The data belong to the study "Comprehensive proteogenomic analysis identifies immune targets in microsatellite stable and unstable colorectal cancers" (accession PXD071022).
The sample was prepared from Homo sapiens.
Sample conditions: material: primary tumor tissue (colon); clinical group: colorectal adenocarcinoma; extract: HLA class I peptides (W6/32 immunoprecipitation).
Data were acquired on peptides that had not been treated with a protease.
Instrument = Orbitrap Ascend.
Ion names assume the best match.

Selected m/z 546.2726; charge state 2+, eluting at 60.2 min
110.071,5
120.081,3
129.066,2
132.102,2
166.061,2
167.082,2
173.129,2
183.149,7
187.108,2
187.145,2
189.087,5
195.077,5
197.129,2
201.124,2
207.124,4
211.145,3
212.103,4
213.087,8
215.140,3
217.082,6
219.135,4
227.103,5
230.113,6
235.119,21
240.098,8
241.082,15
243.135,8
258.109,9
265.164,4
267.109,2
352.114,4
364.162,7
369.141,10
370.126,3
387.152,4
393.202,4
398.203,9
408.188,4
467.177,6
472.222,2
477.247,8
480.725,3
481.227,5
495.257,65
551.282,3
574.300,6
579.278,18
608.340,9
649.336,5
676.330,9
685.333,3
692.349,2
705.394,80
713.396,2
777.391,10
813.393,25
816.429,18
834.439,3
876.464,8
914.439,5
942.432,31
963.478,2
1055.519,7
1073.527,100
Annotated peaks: 132.102 [y1+]; 398.203 [y3+]; 495.257 [y4+]; 608.340 [y5+]; 705.394 [y6+]; 834.439 [y7+]; 963.478 [y8+]; 258.109 [b2+]; 387.152 [b3+]; 480.725 [b8++]; 243.135 [y2-H2O+]; 477.247 [y4-H2O+]; 816.429 [y7-H2O+]; 240.098 [b2-H2O+]; 241.082 [b2-NH3+]; 369.141 [b3-H2O+]; 370.126 [b3-NH3+]; 467.177 [b4-NH3+]; 579.278 [b5-H2O+]; 676.330 [b6-H2O+]; 813.393 [b7-H2O+]; 942.432 [b8-H2O+]; 230.113 [a2+]; 183.149 [int. PL-CO]; 207.124 [int. PH-CO]; 211.145 [int. PL]; 227.103 [int. EP]; 235.119 [int. PH]; 267.109 [int. HE]; 364.162 [int. PHE]; 574.300 [int. PLPHE]; 110.071 [immonium H]
Best candidate: QEEPLPHEL, confident, 99%
Chemical formula: C48H74N12O17; Theoretical neutral mass: 1090.5295 Da; Precursor mass error: +1.1 ppm; Explained intensity: 65%; Cleavages seen: 7 of 8; Precursor neutral mass: 1090.531 Da; Order not shown by the fragments: H7-E8